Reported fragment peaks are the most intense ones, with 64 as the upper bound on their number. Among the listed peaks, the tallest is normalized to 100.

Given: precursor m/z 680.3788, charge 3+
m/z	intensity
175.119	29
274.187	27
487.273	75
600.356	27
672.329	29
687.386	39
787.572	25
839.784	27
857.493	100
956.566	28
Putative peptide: [TMT6plex]-AADISLGVIALNPADDVR, 90%
Theoretical neutral mass: 2038.1262 Da; Error: -5.7 ppm; Cleavages seen: 8 of 17; Source protein: Collagen alpha-6(VI) chain isoform X1 (LOC100535278, A0AC58H351); Position in protein: 2283-2300; Taxon: Danio rerio; Order taken from the database: A1-D3, L6-G7, I9-N12, P13-D16
Fragment annotation: 175.12 y(1), 274.19 y(2), 487.27 b(3), 600.36 b(4), 672.33 y(6), 687.39 b(5), 857.49 b(7), 956.57 b(8)

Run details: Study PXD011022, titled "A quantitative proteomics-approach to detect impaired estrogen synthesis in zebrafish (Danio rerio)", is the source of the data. The sample was prepared from Danio rerio. Zebrafish were exposed for 21 days to the aromatase inhibitor fadrozole at 0, 0.1, 1 and 10 µg/L in a fish short-term reproduction assay to link aromatase inhibition with reproductive effects. Liver and gonad proteomes of each sex were quantified by TMT-6plex, with the dose groups and replicates pooled into one multiplexed run per tissue. Experimental condition: material: liver; time: 21 days exposure. Protease used: trypsin. MS/MS acquired on Q Exactive.